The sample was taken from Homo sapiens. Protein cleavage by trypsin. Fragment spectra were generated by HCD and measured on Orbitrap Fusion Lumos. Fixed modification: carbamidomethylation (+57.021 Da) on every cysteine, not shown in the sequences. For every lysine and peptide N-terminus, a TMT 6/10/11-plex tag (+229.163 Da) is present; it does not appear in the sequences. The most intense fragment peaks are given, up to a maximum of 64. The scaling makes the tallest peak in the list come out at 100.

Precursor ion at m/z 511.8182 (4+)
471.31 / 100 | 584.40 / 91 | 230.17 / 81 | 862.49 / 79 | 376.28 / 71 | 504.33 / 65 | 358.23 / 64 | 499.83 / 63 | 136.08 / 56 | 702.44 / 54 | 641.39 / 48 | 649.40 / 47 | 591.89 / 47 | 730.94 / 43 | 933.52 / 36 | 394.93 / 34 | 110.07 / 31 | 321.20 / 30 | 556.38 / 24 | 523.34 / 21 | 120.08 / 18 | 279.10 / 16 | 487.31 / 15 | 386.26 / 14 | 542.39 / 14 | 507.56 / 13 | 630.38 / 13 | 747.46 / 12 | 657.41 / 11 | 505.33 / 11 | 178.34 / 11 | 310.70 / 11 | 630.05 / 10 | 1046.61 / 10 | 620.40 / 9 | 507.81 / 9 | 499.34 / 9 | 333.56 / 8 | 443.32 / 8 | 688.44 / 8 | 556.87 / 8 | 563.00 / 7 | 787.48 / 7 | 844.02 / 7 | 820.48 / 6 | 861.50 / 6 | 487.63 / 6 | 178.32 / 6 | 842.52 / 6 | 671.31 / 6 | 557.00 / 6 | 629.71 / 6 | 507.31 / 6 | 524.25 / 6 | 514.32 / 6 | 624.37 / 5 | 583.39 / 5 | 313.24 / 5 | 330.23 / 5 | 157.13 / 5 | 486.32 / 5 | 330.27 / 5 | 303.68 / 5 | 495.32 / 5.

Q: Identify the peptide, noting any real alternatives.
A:
- QLLYDAIKHQK [near certain, 99%]

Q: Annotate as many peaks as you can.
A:
110.07 → imm(H)
136.08 → imm(Y)
230.17 → intact tag
279.10 → internal-YD
321.20 → y3 2+
330.23 → a1
333.56 → y4 3+
358.23 → b1
376.28 → y1
394.93 → y6 3+
443.32 → a2
471.31 → b2
486.32 → y2-H2O
487.31 → y2-NH3
487.63 → y8 3+
495.32 → internal-KH
499.83 → y4 2+
504.33 → y2
507.31 → precursor-H2O 4+
507.56 → precursor-NH3 4+
507.81 → precursor-NH3 4+ iso1
542.39 → internal-AIK
556.38 → y5 2+
557.00 → b10 3+
584.40 → b3
591.89 → y6 2+
641.39 → y3
649.40 → y7 2+
657.41 → internal-DAIK
702.44 → b8 2+
730.94 → y8 2+
747.46 → b4
787.48 → y9 2+
844.02 → y10 2+
862.49 → b5
933.52 → b6
1046.61 → b7

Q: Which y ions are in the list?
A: y1, y2, y3, y4, y5, y6, y7, y8, y9 and y10.

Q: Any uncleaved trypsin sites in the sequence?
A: The count is 1, after K8.

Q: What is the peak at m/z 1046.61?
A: At m/z 1046.61: b7, corresponding to the first 7 residues (QLLYDAI), charge 1+.

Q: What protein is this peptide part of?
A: UDP-glucose:glycoprotein glucosyltransferase 1 (UGGT1, Q9NYU2), residues 776 to 786.